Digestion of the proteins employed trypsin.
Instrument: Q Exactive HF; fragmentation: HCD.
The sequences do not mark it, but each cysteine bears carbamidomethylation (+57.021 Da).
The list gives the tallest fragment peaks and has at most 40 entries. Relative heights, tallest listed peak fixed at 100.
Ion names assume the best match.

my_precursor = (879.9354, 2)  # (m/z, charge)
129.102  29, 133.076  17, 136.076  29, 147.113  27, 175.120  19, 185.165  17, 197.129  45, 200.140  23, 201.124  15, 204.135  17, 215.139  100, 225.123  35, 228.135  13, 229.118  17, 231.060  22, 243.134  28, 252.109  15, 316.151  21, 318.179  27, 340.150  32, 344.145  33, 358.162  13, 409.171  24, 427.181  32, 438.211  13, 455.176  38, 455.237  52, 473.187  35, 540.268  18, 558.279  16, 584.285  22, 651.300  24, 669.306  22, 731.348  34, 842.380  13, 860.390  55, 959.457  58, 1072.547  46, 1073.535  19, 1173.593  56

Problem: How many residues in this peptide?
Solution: It has 15 residues.

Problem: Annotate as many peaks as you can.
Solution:
| m/z | ion |
|---|---|
| 147.113 | y(1) +K |
| 204.135 | y(2) +G |
| 318.179 | y(3) +N |
| 455.237 | y(4) +H |
| 584.285 | y(5) +E |
| 731.348 | y(6) +F |
| 860.390 | y(7) +E |
| 959.457 | y(8) +V |
| 1072.547 | y(9) +L |
| 1173.593 | y(10) +T |
| 243.134 | b(2) +EL |
| 358.162 | b(3) +D |
| 473.187 | b(4) +D |
| 129.102 | y(1)-H2O |
| 438.211 | y(4)-NH3 |
| 842.380 | y(7)-H2O |
| 225.123 | b(2)-H2O |
| 340.150 | b(3)-H2O |
| 455.176 | b(4)-H2O |
| 669.306 | b(6)-H2O |
| 215.139 | a(2) |
| 201.124 | internal LD-CO |
| 229.118 | internal LD |
| 231.060 | internal DD |
| 252.109 | internal HN |
| 344.145 | internal LDD |

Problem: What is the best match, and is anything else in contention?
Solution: ELDDLTLVEFEHNGK (confidence 99%)

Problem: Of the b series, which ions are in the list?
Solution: b2, b3 and b4.

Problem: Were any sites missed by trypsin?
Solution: None.